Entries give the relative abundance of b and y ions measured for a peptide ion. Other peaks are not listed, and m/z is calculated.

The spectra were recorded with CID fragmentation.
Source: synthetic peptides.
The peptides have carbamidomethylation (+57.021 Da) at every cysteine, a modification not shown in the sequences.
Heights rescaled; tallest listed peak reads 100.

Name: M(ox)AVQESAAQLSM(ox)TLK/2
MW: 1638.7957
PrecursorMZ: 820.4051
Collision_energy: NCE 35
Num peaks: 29
260.197 54 y2
318.148 13 b3
361.245 56 y3
418.731 7 y7^2
446.207 17 b4
454.250 8 y8^2
508.280 3 y4
533.284 19 y10^2
575.249 37 b5
595.312 4 y5
597.805 10 y11^2
662.281 47 b6
708.396 27 y6
711.369 36 y13^2
733.319 44 b7
804.356 82 b8
836.455 17 y7
907.492 98 y8
978.529 53 y9
1045.498 20 b10
1065.561 10 y10
1132.530 8 b11
1194.604 17 y11
1279.566 3 b12
1322.662 10 y12
1380.613 43 b13
1421.730 5 y13
1492.768 21 y14
1493.697 100 b14

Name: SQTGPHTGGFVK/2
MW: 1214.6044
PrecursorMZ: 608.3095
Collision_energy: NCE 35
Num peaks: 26
216.098 21 b2
246.181 7 y2
317.146 9 b3
355.167 1 b7^2
373.203 5 y7^2
374.167 3 b4
393.250 8 y3
412.188 1 b9^2
421.730 6 y8^2
450.240 16 y9^2
450.271 16 y4
471.220 14 b5
485.723 2 b10^2
500.764 100 y10^2
507.293 29 y5
535.257 3 b11^2
709.326 13 b7
745.399 9 y7
766.348 4 b8
823.369 8 b9
842.452 48 y8
899.473 73 y9
970.438 18 b10
1000.521 82 y10
1069.506 48 b11
1128.580 1 y11

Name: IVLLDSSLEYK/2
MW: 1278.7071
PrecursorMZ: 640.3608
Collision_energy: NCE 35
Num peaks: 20
213.160 22 b2
310.176 9 y2
326.244 25 b3
421.201 3 y7^2
439.219 19 y3
439.328 19 b4
477.743 7 y8^2
534.285 32 y9^2
552.303 6 y4
554.355 10 b5
583.819 5 y10^2
726.367 15 y6
728.419 4 b7
841.394 62 y7
841.503 62 b8
954.478 44 y8
970.546 10 b9
1067.562 100 y9
1133.609 5 b10
1166.630 3 y10

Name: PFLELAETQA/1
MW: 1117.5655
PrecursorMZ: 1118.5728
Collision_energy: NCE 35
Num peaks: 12
358.213 3 b3
487.255 14 b4
519.241 1 y5
600.339 18 b5
632.325 3 y6
671.376 28 b6
761.368 3 y7
800.419 57 b7
874.452 4 y8
901.467 58 b8
1021.520 2 y9
1029.525 100 b9

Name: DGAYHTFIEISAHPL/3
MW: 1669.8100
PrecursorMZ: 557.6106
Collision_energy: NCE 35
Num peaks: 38
173.056 1 b2
219.129 1 y4^2
229.155 10 y2
244.093 4 b3
262.645 3 y5^2
272.611 1 b5^2
319.187 19 y6^2
323.135 1 b6^2
366.214 6 y3
383.708 10 y7^2
396.669 7 b7^2
407.156 1 b4
437.251 41 y4
440.250 11 y8^2
453.211 28 b8^2
513.785 8 y9^2
517.733 82 b9^2
524.283 100 y5
544.215 3 b5
564.308 1 y10^2
574.275 42 b10^2
617.791 49 b11^2
632.838 3 y11^2
637.367 54 y6
645.263 1 b6
653.309 2 b12^2
714.370 22 y12^2
721.839 28 b13^2
749.888 7 y13^2
766.409 34 y7
770.365 5 b14^2
778.399 1 y14^2
792.331 17 b7
879.493 2 y8
905.415 23 b8
1026.562 1 y9
1034.458 35 b9
1147.542 1 b10